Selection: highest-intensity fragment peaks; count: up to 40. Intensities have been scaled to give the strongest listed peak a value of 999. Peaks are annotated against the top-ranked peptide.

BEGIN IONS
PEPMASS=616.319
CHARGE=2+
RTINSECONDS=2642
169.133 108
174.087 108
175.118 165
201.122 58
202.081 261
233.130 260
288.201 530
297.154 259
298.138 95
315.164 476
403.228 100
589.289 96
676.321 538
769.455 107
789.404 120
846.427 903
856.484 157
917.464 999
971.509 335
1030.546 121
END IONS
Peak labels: 174.087 [a2], 175.118 [y1], 201.122 [internal SL], 202.081 [b2], 288.201 [y2], 297.154 [b3-18], 298.138 [b3-17], 315.164 [b3], 403.228 [y3], 589.289 [y5], 676.321 [y6], 789.404 [y7], 846.427 [y8], 917.464 [y9], 1030.546 [y10]
Rank 1: NSLAGLSADDLR
How sure: very strong, 99%
Modified residues: none
Formula: C50H86N16O20
Calculated monoisotopic mass: 1230.6204 Da
Share of listed intensity explained: 83%
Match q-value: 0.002
Precursor neutral mass: 1230.623 Da
Order not shown by the fragments: N1-S2, A8-D9

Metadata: Sample details: organism: Homo sapiens; material: dental calculus (archaeological); extract: SP3 protein extraction, trypsin digest. The enzyme used for digestion was trypsin. The experiment used Q Exactive as its mass spectrometer.